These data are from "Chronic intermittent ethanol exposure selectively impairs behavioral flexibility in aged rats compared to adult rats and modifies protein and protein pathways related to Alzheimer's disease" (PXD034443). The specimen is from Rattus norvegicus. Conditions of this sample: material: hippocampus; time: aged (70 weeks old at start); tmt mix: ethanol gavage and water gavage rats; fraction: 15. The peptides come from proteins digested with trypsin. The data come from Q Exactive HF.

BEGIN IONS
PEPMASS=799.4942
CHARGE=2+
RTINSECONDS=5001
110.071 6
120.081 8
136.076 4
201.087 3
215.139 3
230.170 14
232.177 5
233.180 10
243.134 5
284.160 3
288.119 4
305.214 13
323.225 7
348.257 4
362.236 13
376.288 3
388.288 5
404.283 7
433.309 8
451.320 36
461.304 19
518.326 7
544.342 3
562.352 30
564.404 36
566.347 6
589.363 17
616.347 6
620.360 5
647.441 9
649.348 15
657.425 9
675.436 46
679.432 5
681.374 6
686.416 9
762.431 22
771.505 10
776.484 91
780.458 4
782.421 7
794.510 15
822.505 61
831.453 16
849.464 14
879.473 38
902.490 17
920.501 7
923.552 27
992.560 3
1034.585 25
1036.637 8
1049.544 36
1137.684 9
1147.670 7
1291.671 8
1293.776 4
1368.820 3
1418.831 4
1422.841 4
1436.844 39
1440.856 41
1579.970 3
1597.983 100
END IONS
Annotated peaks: 451.32 y1; 564.40 y2; 679.43 y3; 776.48 y4; 923.55 y5; 1036.64 y6; 1137.68 y7; 362.24 b1; 461.30 b2; 562.35 b3; 675.44 b4; 822.51 b5; 1034.59 b7; 1147.67 b8; 544.34 b3-18; 657.43 b4-18; 433.31 a2; 647.44 a4; 794.51 a5; 1597.98 precursor; 215.14 internal-TL; 120.08 imm. F; 305.21 tag ion
ID: [TMTpro]-GVTLFPDIK[TMTpro] (very high)
Chemical formula: C63[13C]14H126N12[15N]4O19; Share of listed intensity explained: 57%; Source protein: Calsyntenin-2 (Clstn2, Q8VDA1); Location: 657-665; Protein's organism: Rattus norvegicus; Measured neutral mass: 1596.974 Da; Order not shown by the fragments: none